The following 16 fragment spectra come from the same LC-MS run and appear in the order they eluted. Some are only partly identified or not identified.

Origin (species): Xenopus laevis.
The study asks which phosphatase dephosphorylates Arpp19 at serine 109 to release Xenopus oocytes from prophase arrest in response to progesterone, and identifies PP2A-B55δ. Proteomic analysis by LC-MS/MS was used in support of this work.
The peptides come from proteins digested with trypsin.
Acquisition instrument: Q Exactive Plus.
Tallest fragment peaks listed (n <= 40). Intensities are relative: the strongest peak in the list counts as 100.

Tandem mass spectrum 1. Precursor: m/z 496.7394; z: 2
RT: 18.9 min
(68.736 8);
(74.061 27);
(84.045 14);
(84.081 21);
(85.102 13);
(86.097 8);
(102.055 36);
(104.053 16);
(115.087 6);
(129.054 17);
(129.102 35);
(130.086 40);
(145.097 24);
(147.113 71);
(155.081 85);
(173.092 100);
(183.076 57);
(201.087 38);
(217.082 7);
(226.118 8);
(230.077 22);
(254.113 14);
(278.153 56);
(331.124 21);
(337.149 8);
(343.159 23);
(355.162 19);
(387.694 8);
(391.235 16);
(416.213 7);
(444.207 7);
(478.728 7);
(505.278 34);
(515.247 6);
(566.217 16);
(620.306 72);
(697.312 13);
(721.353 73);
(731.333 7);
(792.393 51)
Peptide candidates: {"EAAATAEVCK": "90%"}
Modified residues: none | Calculated monoisotopic mass: 991.4644 Da | Precursor mass error: -0.2 ppm | Bond coverage: 6 of 9 | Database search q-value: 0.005 | Observed mass: 991.464 Da
Fragment matches:
Imm-T	74.061
Imm-E-18	84.045
Imm-K-17	84.081
a1	102.055
y1-18	129.102
y1-17	130.086
y1	147.113
a2	173.092
b2-18	183.076
b2	201.087
b3-18	254.113
b4	343.159
y8-18(2+)	387.694
a5	416.213
b5	444.207
b6	515.247
y7	721.353
y8	792.393

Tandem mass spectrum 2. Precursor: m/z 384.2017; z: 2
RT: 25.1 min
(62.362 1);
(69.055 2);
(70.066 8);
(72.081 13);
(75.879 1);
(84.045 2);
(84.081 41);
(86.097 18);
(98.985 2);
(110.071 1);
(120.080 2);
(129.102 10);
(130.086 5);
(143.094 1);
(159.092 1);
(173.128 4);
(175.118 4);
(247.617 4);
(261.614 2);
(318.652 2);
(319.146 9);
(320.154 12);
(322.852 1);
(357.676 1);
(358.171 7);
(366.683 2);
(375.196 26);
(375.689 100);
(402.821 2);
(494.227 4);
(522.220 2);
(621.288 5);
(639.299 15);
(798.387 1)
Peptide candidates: none found
Observed mass: 766.389 Da

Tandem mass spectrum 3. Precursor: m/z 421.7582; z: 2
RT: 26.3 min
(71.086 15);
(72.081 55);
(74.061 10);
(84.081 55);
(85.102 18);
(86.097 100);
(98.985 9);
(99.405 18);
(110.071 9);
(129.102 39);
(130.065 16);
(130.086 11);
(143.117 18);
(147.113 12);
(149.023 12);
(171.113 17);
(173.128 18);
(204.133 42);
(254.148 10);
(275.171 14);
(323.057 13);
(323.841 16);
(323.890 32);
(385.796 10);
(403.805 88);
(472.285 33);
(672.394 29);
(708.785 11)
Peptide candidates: no reliable match
Observed mass: 841.502 Da

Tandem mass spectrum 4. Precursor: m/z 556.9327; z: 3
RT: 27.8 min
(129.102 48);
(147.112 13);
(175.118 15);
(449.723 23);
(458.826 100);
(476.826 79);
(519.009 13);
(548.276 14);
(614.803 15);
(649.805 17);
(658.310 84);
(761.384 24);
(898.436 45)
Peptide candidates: {"(pyro)-QEISDSKHENETLR": "45%", "(pyro)-QELSDSKHENETLR": "45%"}
Observed mass: 1667.776 Da
Fragment matches, assuming the first:
y1	175.118
y7(2+)	449.723
y9-18(2+)	548.276
y10(2+)	614.803
y11-17(2+)	649.805
y11(2+)	658.310
y6	761.384
y7	898.436

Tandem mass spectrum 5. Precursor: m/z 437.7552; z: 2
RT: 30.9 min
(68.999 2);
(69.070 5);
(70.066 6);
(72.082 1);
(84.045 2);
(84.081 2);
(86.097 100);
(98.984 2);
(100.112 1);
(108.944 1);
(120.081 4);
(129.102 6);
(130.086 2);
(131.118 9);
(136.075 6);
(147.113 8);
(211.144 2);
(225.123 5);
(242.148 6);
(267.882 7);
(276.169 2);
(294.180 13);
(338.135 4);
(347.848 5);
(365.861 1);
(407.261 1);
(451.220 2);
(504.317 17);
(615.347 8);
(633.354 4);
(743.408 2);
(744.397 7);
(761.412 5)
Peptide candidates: {"IQEPLFK": "95%"}
Modified residues: none | Calculated monoisotopic mass: 873.4960 Da | Precursor mass error: -0.2 ppm | Bond coverage: 6 of 6 | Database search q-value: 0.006 | Observed mass: 873.496 Da
Fragment matches:
Imm-P	70.066
Imm-E-18	84.045
Imm-K-17	84.081
Imm-L/I	86.097
Imm-F	120.081
y1-18	129.102
y1-17	130.086
y1	147.113
internal-PL	211.144
b2-17	225.123
b2	242.148
y2-18	276.169
y2	294.180
y3	407.261
b4-17	451.220
y4	504.317
y5-18	615.347
y5	633.354
y6-18	743.408
y6-17	744.397
y6	761.412

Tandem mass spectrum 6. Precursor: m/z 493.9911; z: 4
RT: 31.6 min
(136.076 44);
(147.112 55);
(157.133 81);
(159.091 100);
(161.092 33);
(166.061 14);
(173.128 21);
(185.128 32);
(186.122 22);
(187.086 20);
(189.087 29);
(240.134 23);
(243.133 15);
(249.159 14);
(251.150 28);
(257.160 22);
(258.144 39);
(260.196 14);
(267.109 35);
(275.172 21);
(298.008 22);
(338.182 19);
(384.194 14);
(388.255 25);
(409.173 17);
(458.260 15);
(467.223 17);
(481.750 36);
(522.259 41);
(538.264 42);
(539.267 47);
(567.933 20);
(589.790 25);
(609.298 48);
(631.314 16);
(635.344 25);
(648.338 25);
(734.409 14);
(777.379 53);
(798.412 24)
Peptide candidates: none found
Observed mass: 1971.935 Da

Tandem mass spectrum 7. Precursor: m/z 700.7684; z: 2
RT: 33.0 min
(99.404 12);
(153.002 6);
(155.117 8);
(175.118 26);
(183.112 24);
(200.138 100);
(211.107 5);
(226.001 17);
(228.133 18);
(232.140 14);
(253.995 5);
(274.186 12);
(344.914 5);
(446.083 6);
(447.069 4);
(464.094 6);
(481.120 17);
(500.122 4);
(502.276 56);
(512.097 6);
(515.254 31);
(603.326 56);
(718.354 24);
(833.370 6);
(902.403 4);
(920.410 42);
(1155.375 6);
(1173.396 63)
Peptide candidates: no reliable match
Observed mass: 1399.522 Da

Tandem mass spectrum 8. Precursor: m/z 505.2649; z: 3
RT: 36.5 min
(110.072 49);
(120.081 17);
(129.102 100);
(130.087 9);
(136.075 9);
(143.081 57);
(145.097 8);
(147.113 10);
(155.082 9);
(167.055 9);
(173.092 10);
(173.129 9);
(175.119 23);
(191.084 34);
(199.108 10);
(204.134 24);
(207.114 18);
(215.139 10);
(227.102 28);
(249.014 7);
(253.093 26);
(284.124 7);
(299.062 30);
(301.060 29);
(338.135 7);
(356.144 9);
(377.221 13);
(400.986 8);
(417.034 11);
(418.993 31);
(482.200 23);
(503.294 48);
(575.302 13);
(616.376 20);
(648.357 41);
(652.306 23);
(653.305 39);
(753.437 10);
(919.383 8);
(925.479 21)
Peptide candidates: {"SMKELGDHITNLR": "95%"}
Modified residues: none | Calculated monoisotopic mass: 1512.7719 Da | Precursor mass error: +0.7 ppm | Bond coverage: 6 of 12 | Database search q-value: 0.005 | Observed mass: 1512.773 Da
Fragment matches:
Imm-H	110.072
y1	175.119
a2	191.084
y6(2+)	377.221
y4	503.294
y10-18(2+)	575.302
y5	616.376
y11(2+)	648.357
y6	753.437
y8	925.479

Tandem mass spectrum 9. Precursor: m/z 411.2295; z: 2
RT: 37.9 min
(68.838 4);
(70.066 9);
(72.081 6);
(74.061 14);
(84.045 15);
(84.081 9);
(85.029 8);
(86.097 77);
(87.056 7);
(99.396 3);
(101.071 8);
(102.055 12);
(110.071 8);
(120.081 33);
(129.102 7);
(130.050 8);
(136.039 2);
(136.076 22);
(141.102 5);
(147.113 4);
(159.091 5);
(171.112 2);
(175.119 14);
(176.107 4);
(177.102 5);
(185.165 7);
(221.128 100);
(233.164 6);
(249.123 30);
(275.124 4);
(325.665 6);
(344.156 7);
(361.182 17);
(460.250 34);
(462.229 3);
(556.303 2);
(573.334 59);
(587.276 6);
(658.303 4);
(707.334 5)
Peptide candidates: {"TFLVGER": "60%"}
Observed mass: 820.444 Da
Fragment matches:
Imm-V	72.081
a1	74.061
Imm-E-18	84.045
Imm-L/I	86.097
Imm-E	102.055
Imm-F	120.081
y1	175.119
a2	221.128
b2	249.123
y3-17	344.156
y3	361.182
y4	460.250
y5-17	556.303
y5	573.334

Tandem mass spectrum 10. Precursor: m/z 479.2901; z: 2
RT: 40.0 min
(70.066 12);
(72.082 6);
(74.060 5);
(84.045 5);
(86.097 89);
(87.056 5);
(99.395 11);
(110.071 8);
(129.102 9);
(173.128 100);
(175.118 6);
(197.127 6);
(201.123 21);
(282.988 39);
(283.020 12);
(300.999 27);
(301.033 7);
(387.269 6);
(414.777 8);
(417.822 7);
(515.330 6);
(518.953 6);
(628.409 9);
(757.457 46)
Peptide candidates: {"SIELQLVR": "90%"}
Modified residues: none | Calculated monoisotopic mass: 956.5655 Da | Precursor mass error: +0.2 ppm | Bond coverage: 5 of 7 | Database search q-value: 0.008 | Observed mass: 956.566 Da
Fragment matches:
Imm-V	72.082
Imm-E-18	84.045
Imm-L/I	86.097
a2	173.128
y1	175.118
b2	201.123
y3	387.269
y4	515.330
y5	628.409
y6	757.457

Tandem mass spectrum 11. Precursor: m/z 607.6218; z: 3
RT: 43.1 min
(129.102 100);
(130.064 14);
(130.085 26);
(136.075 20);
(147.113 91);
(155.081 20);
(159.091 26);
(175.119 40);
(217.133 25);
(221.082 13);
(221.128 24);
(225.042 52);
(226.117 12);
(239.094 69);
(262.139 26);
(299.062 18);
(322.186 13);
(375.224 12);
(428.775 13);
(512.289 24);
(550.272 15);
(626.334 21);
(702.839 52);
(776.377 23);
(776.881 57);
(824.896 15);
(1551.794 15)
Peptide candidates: no reliable match
Observed mass: 1819.844 Da

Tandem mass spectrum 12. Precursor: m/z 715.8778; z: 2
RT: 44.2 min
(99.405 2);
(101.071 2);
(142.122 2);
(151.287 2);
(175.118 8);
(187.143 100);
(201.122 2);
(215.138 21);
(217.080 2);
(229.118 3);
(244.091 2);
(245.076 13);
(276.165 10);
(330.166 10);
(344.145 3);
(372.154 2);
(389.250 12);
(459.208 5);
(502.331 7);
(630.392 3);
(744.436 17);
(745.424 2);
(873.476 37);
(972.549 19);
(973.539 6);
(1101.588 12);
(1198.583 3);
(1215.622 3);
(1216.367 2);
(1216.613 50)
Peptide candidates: unassigned
Observed mass: 1429.741 Da

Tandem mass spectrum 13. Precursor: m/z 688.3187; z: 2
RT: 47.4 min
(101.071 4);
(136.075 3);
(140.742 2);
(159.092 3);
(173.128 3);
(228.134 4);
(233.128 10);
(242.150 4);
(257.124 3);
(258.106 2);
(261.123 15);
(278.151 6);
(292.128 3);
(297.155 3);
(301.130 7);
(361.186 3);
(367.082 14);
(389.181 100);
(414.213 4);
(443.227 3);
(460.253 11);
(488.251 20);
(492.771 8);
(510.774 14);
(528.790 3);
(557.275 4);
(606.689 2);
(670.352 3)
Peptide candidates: unknown
Observed mass: 1374.623 Da

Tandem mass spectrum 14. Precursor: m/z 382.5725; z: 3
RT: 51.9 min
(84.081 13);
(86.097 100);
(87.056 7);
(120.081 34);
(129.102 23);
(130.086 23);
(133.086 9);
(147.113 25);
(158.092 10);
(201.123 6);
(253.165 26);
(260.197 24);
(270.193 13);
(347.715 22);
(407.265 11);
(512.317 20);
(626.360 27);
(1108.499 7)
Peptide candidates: {"LRIENLFLK": "98%"}
Modified residues: none | Calculated monoisotopic mass: 1144.6968 Da | Precursor mass error: -1.0 ppm | Bond coverage: 6 of 8 | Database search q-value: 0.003 | Observed mass: 1144.696 Da
Fragment matches:
Imm-K-17	84.081
Imm-L/I	86.097
Imm-N	87.056
Imm-F	120.081
y1-18	129.102
y1-17	130.086
y1	147.113
b2-17	253.165
y2	260.197
b2	270.193
y3	407.265
b4	512.317
b5	626.360

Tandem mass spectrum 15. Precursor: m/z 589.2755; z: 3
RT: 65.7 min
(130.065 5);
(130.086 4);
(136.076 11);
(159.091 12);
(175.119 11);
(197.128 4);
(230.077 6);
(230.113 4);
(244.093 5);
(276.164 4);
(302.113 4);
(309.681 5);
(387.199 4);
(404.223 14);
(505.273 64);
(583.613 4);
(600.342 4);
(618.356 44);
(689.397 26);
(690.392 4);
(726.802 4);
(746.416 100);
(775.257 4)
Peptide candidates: unidentified
Observed mass: 1764.805 Da

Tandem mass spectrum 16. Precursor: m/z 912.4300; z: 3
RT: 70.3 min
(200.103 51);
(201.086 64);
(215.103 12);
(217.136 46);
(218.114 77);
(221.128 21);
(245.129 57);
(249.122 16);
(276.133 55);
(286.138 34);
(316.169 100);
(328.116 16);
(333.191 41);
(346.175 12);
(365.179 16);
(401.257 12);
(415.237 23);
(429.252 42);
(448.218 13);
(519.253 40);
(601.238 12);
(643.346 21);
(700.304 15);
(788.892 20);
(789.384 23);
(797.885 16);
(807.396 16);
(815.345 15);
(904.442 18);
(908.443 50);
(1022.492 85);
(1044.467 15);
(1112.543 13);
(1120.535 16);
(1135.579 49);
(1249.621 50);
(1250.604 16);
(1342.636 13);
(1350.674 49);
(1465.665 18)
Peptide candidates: {"VDAVNLMADDLISSGNSENATVADWK": "90%"}
Modified residues: none | Calculated monoisotopic mass: 2734.2756 Da | Precursor mass error: -2.7 ppm | Bond coverage: 9 of 25 | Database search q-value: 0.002 | Observed mass: 2734.268 Da
Fragment matches:
b2	215.103
b3	286.138
y2-17	316.169
y2	333.191
y3	448.218
y4	519.253
y8	904.442
b10	1044.467
y10	1120.535
y14	1465.665
Probably co-isolated: DDPFTNLNTAFDVAER, charge 2, m/z 912.93; its peaks: b3 328.116, y7 807.396, y8 908.443, y9 1022.492, y10 1135.579, y11 1249.621